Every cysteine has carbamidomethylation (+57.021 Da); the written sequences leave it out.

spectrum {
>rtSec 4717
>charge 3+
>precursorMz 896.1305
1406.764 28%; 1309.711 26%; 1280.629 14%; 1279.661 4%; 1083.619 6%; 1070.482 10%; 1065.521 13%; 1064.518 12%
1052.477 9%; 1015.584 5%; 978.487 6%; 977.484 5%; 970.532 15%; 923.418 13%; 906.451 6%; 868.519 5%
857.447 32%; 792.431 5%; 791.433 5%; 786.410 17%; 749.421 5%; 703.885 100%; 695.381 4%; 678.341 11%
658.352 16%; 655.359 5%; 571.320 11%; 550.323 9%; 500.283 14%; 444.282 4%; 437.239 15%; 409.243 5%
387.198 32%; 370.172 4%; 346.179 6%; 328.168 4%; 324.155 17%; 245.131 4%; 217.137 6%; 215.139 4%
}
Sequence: MLTLSDFDFPLPPELIAQSALPDR, probability 99%
Chemical formula: C123H192N28O37S; Monoisotopic mass: 2685.3724 Da; Precursor error: -1.0 ppm; Explained intensity: 82%; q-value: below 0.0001; Source protein: S-adenosylmethionine:tRNA ribosyltransferase-isomerase (queA, Q0K734); Organism: Cupriavidus necator; Observed mass: 2685.370 Da; Stretches of unproven order: M1-L2, L4-D8, P10-L11, P13-E14, P22-R24
Identified fragments: [(215.139, "int(LT)"), (217.137, "a2"), (245.131, "b2"), (324.155, "int(PPE)"), (328.168, "b3-18"), (346.179, "b3"), (370.172, "y3-17"), (387.198, "y3"), (437.239, "int(LPPE)"), (500.283, "y4"), (550.323, "int(PPELI)"), (571.320, "y5"), (655.359, "y12^2+"), (658.352, "y6"), (703.885, "y13^2+"), (786.410, "y7"), (857.447, "y8"), (923.418, "b8"), (970.532, "y9"), (1052.477, "b9-18"), (1070.482, "b9"), (1083.619, "y10"), (1280.629, "b11"), (1309.711, "y12"), (1406.764, "y13")]

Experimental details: The sample analysed here came from Cupriavidus necator H16. The study asks how the chemolithoautotroph Cupriavidus necator H16 allocates its proteome across growth conditions. Cells were grown in chemostats limited by fructose, formate, succinate or ammonium, with the dilution (growth) rate raised stepwise from 0.05 to 0.25 per hour. Steady-state proteomes were quantified label-free and used to constrain a resource balance analysis model. Conditions of this sample: strain: H16 (DSM 428); genome: GCA_000009285.2; material: whole cells; setting: chemostat steady state; medium: minimal medium, ammonium limitation (fructose carbon source); dilution rate: 0.20 per hour. Digestion of the proteins employed trypsin. The measurements used Q Exactive HF as the mass spectrometer and HCD for fragmentation.